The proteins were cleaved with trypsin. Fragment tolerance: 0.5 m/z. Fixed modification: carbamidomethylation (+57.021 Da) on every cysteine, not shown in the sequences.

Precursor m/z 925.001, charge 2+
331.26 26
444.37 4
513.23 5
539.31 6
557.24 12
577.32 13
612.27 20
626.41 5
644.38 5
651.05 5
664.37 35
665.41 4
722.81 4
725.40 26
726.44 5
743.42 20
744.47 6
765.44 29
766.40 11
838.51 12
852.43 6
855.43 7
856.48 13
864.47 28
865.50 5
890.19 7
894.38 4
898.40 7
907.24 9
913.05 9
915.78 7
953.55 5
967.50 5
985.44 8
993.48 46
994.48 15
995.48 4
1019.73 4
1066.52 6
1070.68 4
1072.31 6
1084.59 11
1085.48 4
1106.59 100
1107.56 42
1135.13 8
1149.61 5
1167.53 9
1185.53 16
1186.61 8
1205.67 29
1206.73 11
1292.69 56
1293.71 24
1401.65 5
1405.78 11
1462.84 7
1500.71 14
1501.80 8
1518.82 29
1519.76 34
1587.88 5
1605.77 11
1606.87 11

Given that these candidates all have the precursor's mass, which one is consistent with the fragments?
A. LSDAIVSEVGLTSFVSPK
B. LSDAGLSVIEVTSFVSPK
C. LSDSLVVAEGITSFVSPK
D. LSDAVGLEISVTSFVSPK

The answer is LSDAGLSVIEVTSFVSPK, option B. Matched ions (b and y): 9 for A, 21 for B, 9 for C and 12 for D.

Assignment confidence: very strong, 99%
Explained peaks:
331.26	y3
444.37	b5
539.31	b6-18
557.24	b6
577.32	y5
626.41	b7-18
644.38	b7
664.37	y6
665.41	y6 13C
725.40	b8-18
726.44	b8-18 13C
743.42	b8
744.47	b8 13C
765.44	y7
766.40	y7 13C
838.51	b9-18
856.48	b9
864.47	y8
865.50	y8 13C
967.50	b10-18
985.44	b10
993.48	y9
994.48	y9 13C
1066.52	b11-18
1084.59	b11
1085.48	b11 13C
1106.59	y10
1107.56	y10 13C
1167.53	b12-18
1185.53	b12
1186.61	b12 13C
1205.67	y11
1206.73	y11 13C
1292.69	y12
1293.71	y12 13C
1401.65	b14-18
1405.78	y13
1462.84	y14
1500.71	b15-18
1518.82	b15
1519.76	b15 13C
1587.88	b16-18
1605.77	b16
1606.87	b16 13C